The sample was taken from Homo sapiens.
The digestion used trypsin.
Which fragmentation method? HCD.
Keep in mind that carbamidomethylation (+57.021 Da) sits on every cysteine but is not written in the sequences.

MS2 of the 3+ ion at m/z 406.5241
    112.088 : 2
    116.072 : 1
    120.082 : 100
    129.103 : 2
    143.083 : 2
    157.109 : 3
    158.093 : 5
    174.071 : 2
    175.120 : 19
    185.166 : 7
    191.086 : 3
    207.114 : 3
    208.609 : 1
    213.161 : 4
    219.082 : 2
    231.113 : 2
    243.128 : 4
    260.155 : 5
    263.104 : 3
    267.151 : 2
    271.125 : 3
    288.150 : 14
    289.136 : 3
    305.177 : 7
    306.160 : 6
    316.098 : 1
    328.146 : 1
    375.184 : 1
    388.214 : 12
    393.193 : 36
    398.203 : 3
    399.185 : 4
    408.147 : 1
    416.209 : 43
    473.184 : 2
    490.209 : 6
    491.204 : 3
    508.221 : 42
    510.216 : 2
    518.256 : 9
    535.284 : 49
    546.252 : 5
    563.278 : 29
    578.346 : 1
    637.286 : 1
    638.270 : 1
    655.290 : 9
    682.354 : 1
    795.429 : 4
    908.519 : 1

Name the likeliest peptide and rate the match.
  RMQFFDSMR (prob. 99%)

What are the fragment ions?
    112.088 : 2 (Imm-R-NH3)
    116.072 : 1 (unassigned)
    120.082 : 100 (Imm-F)
    129.103 : 2 (unassigned)
    143.083 : 2 (unassigned)
    157.109 : 3 (y1-H2O)
    158.093 : 5 (y1-NH3)
    174.071 : 2 (unassigned)
    175.120 : 19 (y1)
    185.166 : 7 (unassigned)
    191.086 : 3 (internal SM-CO)
    207.114 : 3 (unassigned)
    208.609 : 1 (b3++)
    213.161 : 4 (unassigned)
    219.082 : 2 (internal SM)
    231.113 : 2 (unassigned)
    243.128 : 4 (unassigned)
    260.155 : 5 (a2)
    263.104 : 3 (internal FD)
    267.151 : 2 (unassigned)
    271.125 : 3 (b2-NH3)
    288.150 : 14 (b2)
    289.136 : 3 (y2-NH3)
    305.177 : 7 (unassigned)
    306.160 : 6 (y2)
    316.098 : 1 (unassigned)
    328.146 : 1 (y5++)
    375.184 : 1 (y3-H2O)
    388.214 : 12 (a3)
    393.193 : 36 (y3)
    398.203 : 3 (b3-H2O)
    399.185 : 4 (b3-NH3)
    408.147 : 1 (unassigned)
    416.209 : 43 (b3)
    473.184 : 2 (unassigned)
    490.209 : 6 (y4-H2O)
    491.204 : 3 (unassigned)
    508.221 : 42 (y4)
    510.216 : 2 (unassigned)
    518.256 : 9 (unassigned)
    535.284 : 49 (a4)
    546.252 : 5 (b4-NH3)
    563.278 : 29 (b4)
    578.346 : 1 (unassigned)
    637.286 : 1 (unassigned)
    638.270 : 1 (unassigned)
    655.290 : 9 (y5)
    682.354 : 1 (unassigned)
    795.429 : 4 (unassigned)
    908.519 : 1 (unassigned)

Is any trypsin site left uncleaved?
1; cleavage was missed after R1.

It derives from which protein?
Potassium voltage-gated channel subfamily A member 10 (KCNA10, Q16322), residues 118 to 126.